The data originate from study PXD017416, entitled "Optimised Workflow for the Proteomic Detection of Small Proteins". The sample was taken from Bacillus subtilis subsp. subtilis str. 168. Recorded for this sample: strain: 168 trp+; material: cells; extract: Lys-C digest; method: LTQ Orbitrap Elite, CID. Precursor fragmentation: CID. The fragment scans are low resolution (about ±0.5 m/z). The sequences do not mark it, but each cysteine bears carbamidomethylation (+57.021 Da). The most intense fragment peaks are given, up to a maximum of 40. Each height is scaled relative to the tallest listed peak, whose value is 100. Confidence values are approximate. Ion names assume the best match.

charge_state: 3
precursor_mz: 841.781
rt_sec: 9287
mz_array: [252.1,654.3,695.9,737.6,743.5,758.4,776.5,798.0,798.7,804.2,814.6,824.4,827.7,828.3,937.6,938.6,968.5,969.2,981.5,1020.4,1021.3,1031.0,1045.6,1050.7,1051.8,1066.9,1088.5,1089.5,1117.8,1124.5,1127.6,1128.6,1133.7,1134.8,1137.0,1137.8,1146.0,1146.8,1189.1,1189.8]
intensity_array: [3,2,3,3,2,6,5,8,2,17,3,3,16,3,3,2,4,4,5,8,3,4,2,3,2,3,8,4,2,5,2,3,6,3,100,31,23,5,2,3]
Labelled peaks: 252.1: b2 | 695.9: b12^2 | 737.6: y13^2 | 776.5: y7 | 804.2: y21^3 | 824.4: b7 | 937.6: b8 | 938.6: b8+i | 1020.4: y9 | 1021.3: y9+i | 1031.0: y18^2 | 1050.7: b9 | 1088.5: y19^2 or b19^2 | 1133.7: y10 | 1134.8: y10+i | 1137.0: y20^2 | 1146.0: b20^2
Shortlist:
* [+43.0058]-AHPDVFNILLQVLEDGRLTDSK	0.80